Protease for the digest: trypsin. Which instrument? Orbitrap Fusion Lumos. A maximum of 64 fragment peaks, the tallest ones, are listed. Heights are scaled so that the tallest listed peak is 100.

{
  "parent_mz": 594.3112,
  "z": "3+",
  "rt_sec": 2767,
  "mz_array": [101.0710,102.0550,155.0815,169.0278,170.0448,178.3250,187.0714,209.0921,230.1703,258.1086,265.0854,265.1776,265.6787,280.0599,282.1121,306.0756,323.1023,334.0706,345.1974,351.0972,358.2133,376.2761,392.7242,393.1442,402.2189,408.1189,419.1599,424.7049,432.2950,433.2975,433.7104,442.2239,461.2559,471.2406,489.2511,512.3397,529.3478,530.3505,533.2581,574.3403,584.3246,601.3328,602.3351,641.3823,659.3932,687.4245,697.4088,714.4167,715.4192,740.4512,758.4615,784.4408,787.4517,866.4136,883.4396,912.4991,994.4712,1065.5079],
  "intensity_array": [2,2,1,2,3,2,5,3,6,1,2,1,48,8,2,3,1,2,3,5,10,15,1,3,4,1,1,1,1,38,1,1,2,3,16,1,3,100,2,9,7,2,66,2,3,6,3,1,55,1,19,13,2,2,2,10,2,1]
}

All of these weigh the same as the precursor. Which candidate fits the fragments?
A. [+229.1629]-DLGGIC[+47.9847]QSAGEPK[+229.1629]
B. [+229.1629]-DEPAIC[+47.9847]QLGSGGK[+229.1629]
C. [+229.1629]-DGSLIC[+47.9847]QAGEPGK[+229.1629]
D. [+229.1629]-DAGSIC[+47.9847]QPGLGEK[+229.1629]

Answer: C
Matches (b and y ions) = 3 for A, 3 for B, 14 for C and 2 for D.

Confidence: high
Assignments: y3+ = 530.3505, b4+ = 602.3351, b5+ = 715.4192, y3++ = 265.6787, y2+ = 433.2975, b3+ = 489.2511, y1+ = 376.2761, a4+ = 574.3403, internal C[+47.9847]Q = 280.0599, b4-H2O+ = 584.3246, a5+ = 687.4245, tag ion = 230.1703, internal C[+47.9847]QA = 351.0972, internal GE = 187.0714, b2+ = 402.2189, b5-H2O+ = 697.4088, internal IC[+47.9847]Q = 393.1442, b3-H2O+ = 471.2406, b1+ = 345.1974, y4+ = 659.3932, b7+ = 994.4712, Imm-E = 102.0550, internal IC[+47.9847] = 265.0854, b6+ = 866.4136, a3+ = 461.2559, y4-H2O+ = 641.3823, Imm-Q = 101.0710, y6+ = 787.4517, internal AGE = 258.1086, y3-H2O+ = 512.3397, internal C[+47.9847]QAG = 408.1189, internal PG = 155.0815, b8+ = 1065.5079